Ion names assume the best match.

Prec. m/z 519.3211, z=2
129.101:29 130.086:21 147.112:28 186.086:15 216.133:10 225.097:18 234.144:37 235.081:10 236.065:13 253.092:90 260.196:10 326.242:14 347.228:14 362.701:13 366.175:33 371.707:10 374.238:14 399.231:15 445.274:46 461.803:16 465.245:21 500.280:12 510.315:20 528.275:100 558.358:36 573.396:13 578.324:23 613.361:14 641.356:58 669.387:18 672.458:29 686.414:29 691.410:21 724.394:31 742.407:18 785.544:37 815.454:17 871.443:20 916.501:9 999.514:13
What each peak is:
147.112  y1
234.144  y2
347.228  y3
573.396  y5
672.458  y6
785.544  y7
461.803  y8++
253.092  b2
366.175  b3
465.245  b4
578.324  b5
691.410  b6
129.101  y1-H2O
130.086  y1-NH3
216.133  y2-H2O
235.081  b2-H2O
225.097  a2
510.315  precursor-H2O++
326.242  internal LVL
First choice: DHLVLLLSK (prob. 99%)
Modifications: none
Formula: C48H84N12O13
Calculated monoisotopic mass: 1036.6281 Da
Precursor error: -0.4 ppm
From protein: Endocytosis protein RME-8 (rme-8, G5ED36)
Location: 917-925

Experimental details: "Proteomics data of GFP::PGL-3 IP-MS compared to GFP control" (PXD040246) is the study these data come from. Species: Caenorhabditis elegans. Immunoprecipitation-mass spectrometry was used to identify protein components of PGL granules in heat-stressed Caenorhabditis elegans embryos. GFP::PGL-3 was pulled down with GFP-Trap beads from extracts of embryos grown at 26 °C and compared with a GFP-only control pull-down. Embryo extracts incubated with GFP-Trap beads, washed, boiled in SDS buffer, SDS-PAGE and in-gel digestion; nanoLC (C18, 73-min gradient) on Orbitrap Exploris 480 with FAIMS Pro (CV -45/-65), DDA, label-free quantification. Sample details: material: embryos; treatment: heat stress (26 °C); extract: GFP-Trap immunoprecipitation. Protease for the digest: trypsin. Instrument = Orbitrap Exploris 480; fragmentation = HCD.